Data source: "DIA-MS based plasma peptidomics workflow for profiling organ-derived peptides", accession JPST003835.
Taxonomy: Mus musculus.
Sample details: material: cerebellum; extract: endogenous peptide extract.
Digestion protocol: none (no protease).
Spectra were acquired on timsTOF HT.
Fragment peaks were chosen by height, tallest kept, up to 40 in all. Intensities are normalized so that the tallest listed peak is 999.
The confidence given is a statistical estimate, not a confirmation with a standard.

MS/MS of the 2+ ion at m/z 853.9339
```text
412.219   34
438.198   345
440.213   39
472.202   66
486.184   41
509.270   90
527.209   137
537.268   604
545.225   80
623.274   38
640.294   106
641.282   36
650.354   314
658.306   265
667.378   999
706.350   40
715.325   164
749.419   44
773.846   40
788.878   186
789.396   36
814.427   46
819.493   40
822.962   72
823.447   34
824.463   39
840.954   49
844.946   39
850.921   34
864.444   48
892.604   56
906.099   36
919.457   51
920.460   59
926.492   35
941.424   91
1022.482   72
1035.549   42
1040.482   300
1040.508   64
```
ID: SVDQDLGPEVPPENVL-(-0.98) - 90%
Modifications: amidation on the C-terminus
Chemical formula: C74H119N19O27
Theoretical neutral mass: 1705.8523 Da
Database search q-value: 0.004
Source protein: ProSAAS (Pcsk1n, Q9QXV0)
Residues: 219-234
Measured neutral mass: 1705.853 Da
Stretches of unproven order: S1-D5, P8-E9, P11-L16
Assignments: 438.198 is int. PPEN, 440.213 is int. PENV, 472.202 is int. DQDL, 527.209 is b5-18, 537.268 is int. PPENV, 545.225 is b5, 640.294 is b6-18, 641.282 is b6-17, 650.354 is y6-17, 658.306 is b6, 667.378 is y6, 715.325 is b7, 749.419 is y7-17, 941.424 is b9, 1022.482 is b10-18, 1040.482 is b10